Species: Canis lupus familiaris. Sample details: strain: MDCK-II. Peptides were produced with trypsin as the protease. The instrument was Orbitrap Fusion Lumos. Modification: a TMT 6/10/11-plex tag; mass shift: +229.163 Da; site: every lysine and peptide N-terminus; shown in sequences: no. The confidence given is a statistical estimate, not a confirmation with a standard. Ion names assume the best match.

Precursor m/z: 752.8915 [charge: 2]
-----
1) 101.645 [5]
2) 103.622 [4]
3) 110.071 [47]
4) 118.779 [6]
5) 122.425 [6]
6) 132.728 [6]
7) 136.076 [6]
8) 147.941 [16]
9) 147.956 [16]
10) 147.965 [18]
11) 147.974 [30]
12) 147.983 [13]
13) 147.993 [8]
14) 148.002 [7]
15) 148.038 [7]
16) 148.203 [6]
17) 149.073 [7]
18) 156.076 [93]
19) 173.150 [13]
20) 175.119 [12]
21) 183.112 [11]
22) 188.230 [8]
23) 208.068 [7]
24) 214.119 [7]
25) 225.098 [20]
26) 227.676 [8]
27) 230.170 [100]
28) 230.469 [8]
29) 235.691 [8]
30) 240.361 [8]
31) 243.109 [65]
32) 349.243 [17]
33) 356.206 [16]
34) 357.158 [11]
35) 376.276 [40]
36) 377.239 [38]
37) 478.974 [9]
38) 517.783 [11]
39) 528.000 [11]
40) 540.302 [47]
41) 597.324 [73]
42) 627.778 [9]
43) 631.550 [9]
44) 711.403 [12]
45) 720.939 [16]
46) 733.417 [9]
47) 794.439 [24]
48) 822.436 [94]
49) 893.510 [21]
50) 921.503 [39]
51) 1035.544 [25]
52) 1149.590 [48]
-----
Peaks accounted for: 156.076: y1 +H, 243.109: y2 +S, 377.239: b1 +F, 540.302: b2 +Y, 597.324: b3 +G, 822.436: b5 +PQ, 921.503: b6 +V, 1035.544: b7 +N, 1149.590: b8 +N, 225.098: y2-H2O, 349.243: a1, 794.439: a5, 893.510: a6, 214.119: internal-VN, 110.071: H immonium, 136.076: Y immonium, 230.170: intact tag
Candidate peptides:
  FYGPQVNNISH	99%
Formula: C66[13C]4H102N17[15N]O19
Calculated mass: 1503.7673 Da
Explained intensity: 66%
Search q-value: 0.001
Species: Canis lupus
Precursor neutral mass: 1503.768 Da
Specificity: one end was not made by the enzyme
Stretches of unproven order: P4-Q5